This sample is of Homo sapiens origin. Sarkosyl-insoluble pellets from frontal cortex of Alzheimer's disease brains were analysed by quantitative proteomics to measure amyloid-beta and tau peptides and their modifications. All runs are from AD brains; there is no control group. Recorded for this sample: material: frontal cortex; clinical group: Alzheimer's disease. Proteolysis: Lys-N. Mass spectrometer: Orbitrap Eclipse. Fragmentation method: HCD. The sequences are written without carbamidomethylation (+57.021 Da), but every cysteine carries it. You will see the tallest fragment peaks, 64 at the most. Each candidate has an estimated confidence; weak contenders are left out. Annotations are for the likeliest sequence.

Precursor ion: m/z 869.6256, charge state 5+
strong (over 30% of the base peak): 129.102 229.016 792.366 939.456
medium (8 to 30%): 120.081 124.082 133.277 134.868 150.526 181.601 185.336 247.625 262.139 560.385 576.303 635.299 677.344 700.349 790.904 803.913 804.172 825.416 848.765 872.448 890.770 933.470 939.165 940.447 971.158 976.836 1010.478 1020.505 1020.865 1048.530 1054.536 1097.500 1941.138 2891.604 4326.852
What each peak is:
ion	m/z
y8	939.46
y7	792.37
y6	677.34
b26^3	976.84
y10	1097.50
y9	1010.48
imm(F)	120.08
b27^3	1020.51
y2	262.14
b15^2	872.45
y5	576.30
Candidates, best first: {"KHQLLEADISAHEDRLKDLNSQADSLMTSSAFDTSQVKD": 0.90}
Mods: none
Formula: C182H295N53O68S
Precursor mass error: -1.4 ppm
From protein: Spectrin alpha chain, non-erythrocytic 1 (SPTAN1, Q13813)
Protein positions: 1699-1737